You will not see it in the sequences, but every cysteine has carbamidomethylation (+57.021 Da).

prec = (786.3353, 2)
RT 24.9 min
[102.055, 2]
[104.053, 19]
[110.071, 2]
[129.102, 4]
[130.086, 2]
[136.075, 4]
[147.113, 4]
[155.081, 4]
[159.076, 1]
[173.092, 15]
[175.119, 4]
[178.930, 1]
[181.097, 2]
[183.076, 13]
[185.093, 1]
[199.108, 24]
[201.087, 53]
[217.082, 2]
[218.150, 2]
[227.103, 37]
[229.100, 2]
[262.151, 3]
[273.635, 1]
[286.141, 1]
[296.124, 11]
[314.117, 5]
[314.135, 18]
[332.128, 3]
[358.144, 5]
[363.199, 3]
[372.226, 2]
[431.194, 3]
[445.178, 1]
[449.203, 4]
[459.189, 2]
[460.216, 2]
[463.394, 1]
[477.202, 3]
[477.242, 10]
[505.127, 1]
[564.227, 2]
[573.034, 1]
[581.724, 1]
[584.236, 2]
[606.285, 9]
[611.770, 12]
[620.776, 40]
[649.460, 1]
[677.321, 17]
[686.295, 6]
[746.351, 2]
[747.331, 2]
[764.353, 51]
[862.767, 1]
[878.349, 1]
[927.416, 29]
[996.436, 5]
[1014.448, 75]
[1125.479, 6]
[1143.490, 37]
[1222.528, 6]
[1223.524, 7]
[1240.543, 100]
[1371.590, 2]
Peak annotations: y(1) +R (175.119), y(2) +S (262.151), y(3) +T (363.199), y(4) +N (477.242), y(5) +E (606.285), y(6) +A (677.321), y(7) +S (764.353), y(8) +Y (927.416), y(9) +S (1014.448), y(10) +E (1143.490), y(11) +P (1240.543), y(11)++ (620.776), y(12) +M (1371.590), y(12)++ (686.295), b(2) +EA (201.087), b(3) +M (332.128), y(4)-NH3 (460.216), y(7)-NH3 (747.331), y(9)-H2O (996.436), y(10)-H2O (1125.479), y(11)-H2O (1222.528), y(11)-NH3 (1223.524), y(11)-H2O++ (611.770), b(2)-H2O (183.076), b(3)-H2O (314.117), a(1) (102.055), a(2) (173.092), int. SA (159.076), int. PE-CO (199.108), int. ES (217.082), int. PE (227.103), int. MP (229.100), int. PES-H2O (296.124), int. PES (314.135), int. MPE (358.144), int. MPES (445.178), int. PESY (477.202), int. PESYS (564.227), imm M (104.053), imm Y (136.075)
Peptide call: EAMPESYSAENTSR (confidence 99%)
Theoretical neutral mass: 1570.6570 Da; Explained intensity: 93%; Bonds covered: 12 of 13; Peptide ends: one end was not made by the enzyme

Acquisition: The sample originates from Prevotella intermedia ATCC 25611 = DSM 20706. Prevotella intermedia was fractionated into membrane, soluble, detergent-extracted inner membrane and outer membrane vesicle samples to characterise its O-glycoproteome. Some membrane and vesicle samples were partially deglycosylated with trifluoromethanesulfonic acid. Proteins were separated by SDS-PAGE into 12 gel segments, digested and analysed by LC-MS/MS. Sample details: strain: ATCC 25611. Proteolysis was carried out with trypsin. Acquisition was done on Orbitrap Fusion Lumos.